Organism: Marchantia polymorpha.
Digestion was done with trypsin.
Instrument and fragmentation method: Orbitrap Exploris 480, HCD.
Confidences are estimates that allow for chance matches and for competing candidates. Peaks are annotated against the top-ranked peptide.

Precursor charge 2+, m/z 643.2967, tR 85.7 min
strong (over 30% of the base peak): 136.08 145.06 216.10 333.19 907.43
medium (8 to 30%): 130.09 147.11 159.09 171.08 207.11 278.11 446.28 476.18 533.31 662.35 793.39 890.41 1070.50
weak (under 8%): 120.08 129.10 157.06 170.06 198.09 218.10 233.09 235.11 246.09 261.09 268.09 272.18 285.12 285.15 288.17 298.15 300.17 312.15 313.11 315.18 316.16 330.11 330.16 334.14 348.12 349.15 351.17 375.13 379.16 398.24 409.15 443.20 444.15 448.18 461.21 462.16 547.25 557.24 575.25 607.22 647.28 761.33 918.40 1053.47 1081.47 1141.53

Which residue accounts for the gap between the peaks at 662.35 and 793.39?
A residue mass of 131.04, that of methionine (M), matches the observed gap of 131.04.

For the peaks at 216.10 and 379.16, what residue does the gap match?
Between the peaks lies a gap of 163.06, matching tyrosine (Y), for which the residue mass is 163.06.

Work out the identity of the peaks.
  129.10 y1-18
  130.09 y1-17
  136.08 immonium Y
  145.06 b2
  147.11 y1
  159.09 immonium W
  198.09 b3-18
  207.11 int. AY-28
  216.10 b3
  218.10 int. NM-28
  235.11 int. AY
  246.09 int. NM
  261.09 int. ME
  272.18 int. LW-28
  278.11 int. YN
  300.17 int. LW
  312.15 int. ESL-18
  315.18 y2-18
  316.16 y2-17
  330.11 int. MES-18
  330.16 int. ESL
  333.19 y2
  348.12 int. MES
  349.15 int. AYN
  351.17 a4
  375.13 int. NME
  379.16 b4
  409.15 int. YNM
  446.28 y3
  461.21 int. MESL
  462.16 int. NMES
  476.18 b5-17
  533.31 y4
  607.22 b6-17
  662.35 y5
  793.39 y6
  890.41 y7-17
  907.43 y7
  1053.47 y8-17
  1070.50 y8
  1141.53 y9

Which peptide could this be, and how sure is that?
SGAYNMESLWK
Confidence in the match: confident, 99%

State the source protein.
non-specific serine/threonine protein kinase (AXG93_2190s1300, A0A176WGF7), residues 894 to 904 (other genes whose proteins hold it: 4).